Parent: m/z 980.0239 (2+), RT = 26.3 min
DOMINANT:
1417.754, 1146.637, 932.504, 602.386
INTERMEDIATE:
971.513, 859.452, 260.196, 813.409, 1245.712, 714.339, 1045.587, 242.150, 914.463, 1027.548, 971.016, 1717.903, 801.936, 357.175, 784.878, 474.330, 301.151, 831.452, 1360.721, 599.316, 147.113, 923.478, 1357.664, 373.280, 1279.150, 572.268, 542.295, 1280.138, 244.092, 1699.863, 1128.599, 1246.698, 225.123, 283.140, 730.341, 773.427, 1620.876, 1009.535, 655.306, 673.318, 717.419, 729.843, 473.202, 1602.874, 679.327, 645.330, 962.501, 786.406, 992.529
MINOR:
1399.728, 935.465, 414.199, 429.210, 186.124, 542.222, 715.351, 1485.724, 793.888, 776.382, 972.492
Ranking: {"IQDGKGDVTITNDGATILK": "near certain, 99%"}
Modifications: none; Mass error: +0.6 ppm; Cleavages seen: 17 of 18; Protein: T-complex protein 1 subunit delta (CCT4, P50991); Precursor neutral mass: 1958.033 Da
What each peak is: {"147.113": "y1", "186.124": "int. GK", "225.123": "b2-NH3", "242.150": "b2", "244.092": "int. QD", "260.196": "y2", "301.151": "int. DGK", "357.175": "b3", "373.280": "y3", "414.199": "b4", "429.210": "int. QDGK", "474.330": "y4", "542.295": "b5", "599.316": "b6", "602.386": "y6", "679.327": "b13²⁺", "714.339": "b7", "717.419": "y7", "773.427": "y15²⁺", "784.878": "b16-H2O²⁺", "793.888": "b16²⁺", "801.936": "y16²⁺", "813.409": "b8", "831.452": "y8", "859.452": "y17²⁺", "914.463": "b9", "923.478": "y18²⁺", "932.504": "y9", "971.016": "precursor-H2O²⁺", "971.513": "precursor-NH3²⁺", "1009.535": "b10-H2O", "1027.548": "b10", "1045.587": "y10", "1128.599": "b11", "1146.637": "y11", "1245.712": "y12", "1357.664": "b13", "1360.721": "y13", "1399.728": "y14-H2O", "1417.754": "y14", "1485.724": "b15", "1602.874": "y16", "1699.863": "b17", "1717.903": "y17"}

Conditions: The sample was obtained from Homo sapiens. Experimental condition: run type: fraction series; strain: Hep3B; material: cells; health: hepatocellular carcinoma; method: Q Exactive, data-dependent LC-MS/MS; fraction: fraction 1. Fragmentation was carried out by HCD.